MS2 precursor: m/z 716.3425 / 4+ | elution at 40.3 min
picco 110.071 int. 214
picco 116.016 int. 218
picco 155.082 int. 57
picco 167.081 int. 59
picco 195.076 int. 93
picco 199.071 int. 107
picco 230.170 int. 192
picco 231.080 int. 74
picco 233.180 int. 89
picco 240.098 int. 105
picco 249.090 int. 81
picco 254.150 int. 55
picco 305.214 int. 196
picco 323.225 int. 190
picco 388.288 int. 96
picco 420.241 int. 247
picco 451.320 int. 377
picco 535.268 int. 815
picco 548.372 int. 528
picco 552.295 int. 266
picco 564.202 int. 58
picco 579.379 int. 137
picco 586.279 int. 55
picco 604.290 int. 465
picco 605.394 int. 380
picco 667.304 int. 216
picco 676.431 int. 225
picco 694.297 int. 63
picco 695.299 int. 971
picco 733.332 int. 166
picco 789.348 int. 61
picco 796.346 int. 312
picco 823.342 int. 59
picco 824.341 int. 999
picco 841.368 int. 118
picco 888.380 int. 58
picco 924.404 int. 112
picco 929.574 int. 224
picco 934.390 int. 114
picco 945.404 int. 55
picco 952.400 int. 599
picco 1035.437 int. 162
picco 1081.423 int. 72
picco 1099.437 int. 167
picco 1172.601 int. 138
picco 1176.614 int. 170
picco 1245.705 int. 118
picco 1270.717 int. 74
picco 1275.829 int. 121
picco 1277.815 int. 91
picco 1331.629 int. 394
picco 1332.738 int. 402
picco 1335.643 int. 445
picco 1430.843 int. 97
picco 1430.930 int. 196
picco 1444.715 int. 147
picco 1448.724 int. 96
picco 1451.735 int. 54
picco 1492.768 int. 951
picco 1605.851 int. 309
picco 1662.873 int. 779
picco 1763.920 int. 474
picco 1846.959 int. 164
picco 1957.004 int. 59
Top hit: (tmtpro)-DDC(cam)EQM(ox)TGLC(cam)SC(cam)RPGVAGPK(tmtpro)
Match confidence: 99%
Modifications: a TMTpro tag on the N-terminus, carbamidomethylation on C3, oxidation on M6, carbamidomethylation on C10, carbamidomethylation on C12 and a TMTpro tag on K20
Molecular formula: C103[13C]14H194N30[15N]4O40S4
Monoisotopic mass: 2861.3426 Da
Mass error: -0.6 ppm
Explained intensity: 67%
Backbone bonds with an ion: 16 of 19
Protein's organism: Rattus norvegicus
Observed mass: 2861.341 Da
Fragment annotation: 824.341: b4, 695.299: b3, 1492.768: y11, 535.268: b2, 1662.873: y13, 952.400: b5, 548.372: y2, 1763.920: y14, 1332.738: y10, 605.394: y3, 451.320: y1, 796.346: a4, 1605.851: y12, 420.241: b1, 676.431: y4, 929.574: y7, 667.304: a3, 305.214: whole tag, 1099.437: b6, 1846.959: y15-CH4SO, 1035.437: b6-CH4SO, 1245.705: y9, 934.390: b5-H2O, 924.404: a5, 249.090: int M(ox)T, 231.080: int M(ox)T-H2O, 1081.423: b6-H2O, 564.202: int C(cam)SC(cam)R, 155.082: int PG, 254.150: int PGV

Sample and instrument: The sample was sourced from Rattus norvegicus. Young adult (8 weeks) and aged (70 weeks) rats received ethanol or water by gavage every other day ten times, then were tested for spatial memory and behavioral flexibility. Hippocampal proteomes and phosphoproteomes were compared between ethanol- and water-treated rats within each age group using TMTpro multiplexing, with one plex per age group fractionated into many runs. Sample details: material: hippocampus; time: young adult (8 weeks old at start); tmt mix: ethanol gavage and water gavage rats; fraction: 17. Digestion was done with trypsin. These spectra were measured on Q Exactive HF.